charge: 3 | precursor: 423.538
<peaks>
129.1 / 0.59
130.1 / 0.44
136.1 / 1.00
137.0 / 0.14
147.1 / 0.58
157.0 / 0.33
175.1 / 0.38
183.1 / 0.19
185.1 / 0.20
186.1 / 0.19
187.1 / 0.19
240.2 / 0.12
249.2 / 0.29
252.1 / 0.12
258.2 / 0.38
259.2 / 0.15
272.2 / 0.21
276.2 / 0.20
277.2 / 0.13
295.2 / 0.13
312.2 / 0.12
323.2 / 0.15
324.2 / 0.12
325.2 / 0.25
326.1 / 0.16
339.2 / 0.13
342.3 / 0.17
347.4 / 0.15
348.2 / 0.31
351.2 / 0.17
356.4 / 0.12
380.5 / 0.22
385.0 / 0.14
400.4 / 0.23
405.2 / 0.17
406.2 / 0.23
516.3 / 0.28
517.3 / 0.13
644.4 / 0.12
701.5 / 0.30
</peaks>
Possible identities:
* LAADVGKGS[Phospho]SQR	0.70
* LAADVGKGSS[Phospho]QR	0.25
Protein: ADP/ATP translocase 1 (Slc25a4, P48962)
Position in protein: 141-152
Protein's organism: Mus musculus
Observed mass: 1267.592 Da
Explained peaks (best match): a(2) or y(1)-H2O at 157.0 | y(1) at 175.1 | b(2) at 185.1 | y(7)-H3PO4++ at 351.2 | y(7)++ at 400.4 | y(5)-H3PO4 at 516.3 | y(5)-H3PO4 isotope at 517.3 | y(6)-H3PO4 at 644.4

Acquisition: The material is from Mus musculus. Instrument of acquisition: Orbitrap Fusion Lumos. Expect fragment mass errors of up to 0.5 m/z.